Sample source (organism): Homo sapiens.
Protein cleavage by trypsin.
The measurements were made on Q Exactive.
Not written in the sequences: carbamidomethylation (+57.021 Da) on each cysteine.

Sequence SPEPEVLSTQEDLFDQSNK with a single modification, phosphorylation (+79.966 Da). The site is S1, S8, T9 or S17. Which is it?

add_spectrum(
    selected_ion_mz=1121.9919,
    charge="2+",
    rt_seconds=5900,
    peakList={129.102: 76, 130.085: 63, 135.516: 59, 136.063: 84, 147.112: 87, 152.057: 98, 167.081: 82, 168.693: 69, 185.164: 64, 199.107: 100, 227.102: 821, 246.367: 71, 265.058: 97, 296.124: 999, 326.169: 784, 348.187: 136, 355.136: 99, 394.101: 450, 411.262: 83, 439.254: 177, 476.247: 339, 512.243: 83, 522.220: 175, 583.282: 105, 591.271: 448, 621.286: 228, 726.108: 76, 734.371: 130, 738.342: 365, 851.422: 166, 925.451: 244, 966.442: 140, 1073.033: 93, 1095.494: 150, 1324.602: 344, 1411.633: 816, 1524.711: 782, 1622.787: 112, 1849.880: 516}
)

The site is S1, and the peptide is written S[+79.9663]PEPEVLSTQEDLFDQSNK. What is seen for y12 at 1411.633, y13 at 1524.711 and y16 at 1849.880 fits S1 and does not fit S8. Looking at y12 at 1411.633, y13 at 1524.711 and y16 at 1849.880, the match is with S1, not with T9. Fits S1, not S17: y12 at 1411.633, y13 at 1524.711 and y16 at 1849.880.

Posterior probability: 99%
Assignments: y1 = 147.112, y3 = 348.187, y4 = 476.247, y5 = 591.271, y6 = 738.342, y7 = 851.422, y8 = 966.442, y9 = 1095.494, y11 = 1324.602, y12 = 1411.633, y13 = 1524.711, y16 = 1849.880, y16++ = 925.451, b2 = 265.058, b3 = 394.101, y1-H2O = 129.102, y1-NH3 = 130.085, b2-H3PO4 = 167.081, b3-H3PO4 = 296.124, b5-H3PO4 = 522.220, b6-H3PO4 = 621.286, b7-H3PO4 = 734.371, int(PE-CO) = 199.107, int(PE) = 227.102, int(PEV) = 326.169, int(PEVL) = 439.254